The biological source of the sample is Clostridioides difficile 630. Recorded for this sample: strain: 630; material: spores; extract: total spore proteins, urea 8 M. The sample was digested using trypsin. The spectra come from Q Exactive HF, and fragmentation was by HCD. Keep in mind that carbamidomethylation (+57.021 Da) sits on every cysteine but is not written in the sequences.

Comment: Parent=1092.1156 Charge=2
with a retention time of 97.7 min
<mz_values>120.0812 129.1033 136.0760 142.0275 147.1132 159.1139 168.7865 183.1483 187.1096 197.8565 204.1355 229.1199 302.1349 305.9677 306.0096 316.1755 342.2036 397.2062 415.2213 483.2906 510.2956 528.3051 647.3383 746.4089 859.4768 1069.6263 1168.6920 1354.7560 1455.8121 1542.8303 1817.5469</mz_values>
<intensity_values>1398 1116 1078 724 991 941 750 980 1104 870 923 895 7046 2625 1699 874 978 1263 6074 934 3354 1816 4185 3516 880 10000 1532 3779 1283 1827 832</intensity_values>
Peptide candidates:
1. SVDLILSTGEVPLIVGESGIGK [0.99]
Modifications: none; Calculated monoisotopic mass: 2182.2097 Da; Error: +3.2 ppm; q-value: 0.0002; From protein: ATPase (CD630_30390, Q184M7); Residues: 9-30; Taxon: Clostridioides difficile
Peak annotations:
ion	m/z
y1	147.1132
y2	204.1355
y7	647.3383
y8	746.4089
y9	859.4768
y11	1069.6263
y12	1168.6920
y14	1354.7560
y15	1455.8121
y16	1542.8303
b2	187.1096
b3	302.1349
b4	415.2213
b5	528.3051
y1-H2O	129.1033
b4-H2O	397.2062
b5-H2O	510.2956
a2	159.1139
internal DL	229.1199
internal DLI	342.2036